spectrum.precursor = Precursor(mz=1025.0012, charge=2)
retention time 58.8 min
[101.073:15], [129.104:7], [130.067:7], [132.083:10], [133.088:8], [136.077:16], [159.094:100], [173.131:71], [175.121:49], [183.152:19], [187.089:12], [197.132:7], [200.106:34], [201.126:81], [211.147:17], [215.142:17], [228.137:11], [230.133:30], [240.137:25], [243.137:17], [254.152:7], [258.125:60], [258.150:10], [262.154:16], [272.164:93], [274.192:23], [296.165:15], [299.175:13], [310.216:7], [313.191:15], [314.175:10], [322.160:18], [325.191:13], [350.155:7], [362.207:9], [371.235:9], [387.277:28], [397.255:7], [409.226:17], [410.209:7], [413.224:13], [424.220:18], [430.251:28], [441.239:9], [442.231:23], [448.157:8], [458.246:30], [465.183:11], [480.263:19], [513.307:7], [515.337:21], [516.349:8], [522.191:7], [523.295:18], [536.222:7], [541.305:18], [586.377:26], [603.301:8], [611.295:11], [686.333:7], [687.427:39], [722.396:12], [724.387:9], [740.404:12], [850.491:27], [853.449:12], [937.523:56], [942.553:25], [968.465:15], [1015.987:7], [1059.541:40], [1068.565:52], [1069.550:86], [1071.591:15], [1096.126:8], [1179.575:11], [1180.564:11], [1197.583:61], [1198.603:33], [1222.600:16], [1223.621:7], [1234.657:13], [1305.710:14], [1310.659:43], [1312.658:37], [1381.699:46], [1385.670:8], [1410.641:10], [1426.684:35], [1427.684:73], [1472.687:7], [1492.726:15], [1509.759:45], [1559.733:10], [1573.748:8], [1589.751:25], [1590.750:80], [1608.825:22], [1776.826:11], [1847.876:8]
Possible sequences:
#1 ITQFSSYYPYLFNYSR 90%
Elemental formula: C99H133N21O27
Mass error: +9.7 ppm
Explained intensity: 11%
Bond coverage: 10 of 15
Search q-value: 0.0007
Matched peaks:
| m/z | ion |
|---|---|
| 175.121 | y1 |
| 262.154 | y2 |
| 686.333 | y5 |
| 1059.541 | y8 |
| 1222.600 | y9 |
| 1385.670 | y10 |
| 1472.687 | y11 |
| 1559.733 | y12 |
| 968.465 | y15(2+) |
| 215.142 | b2 |
| 197.132 | b2-H2O |
| 325.191 | b3-H2O |
| 1492.726 | b12-H2O |
| 1015.987 | parent-H2O(2+) |
| 101.073 | immonium Q |
| 136.077 | immonium Y |
Further peaks fit a co-eluting peptide: TVAWYDNEMSYTAQLVR (2+, m/z 1023.99): b2 201.126, b3 272.164, y2 274.192, y3 387.277, b4 458.246, y4 515.337, y5 586.377, y6 687.427, y7 850.491, y8 937.523, y9 1068.565, y12 1426.684, y13 1589.751

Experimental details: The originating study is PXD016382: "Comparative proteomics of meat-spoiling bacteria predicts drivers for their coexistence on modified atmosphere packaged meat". The sample: material: bacterial cells; medium: meat simulation medium; time: exponential growth phase. The proteins had been digested by trypsin. Setup: Q Exactive HF-X, HCD.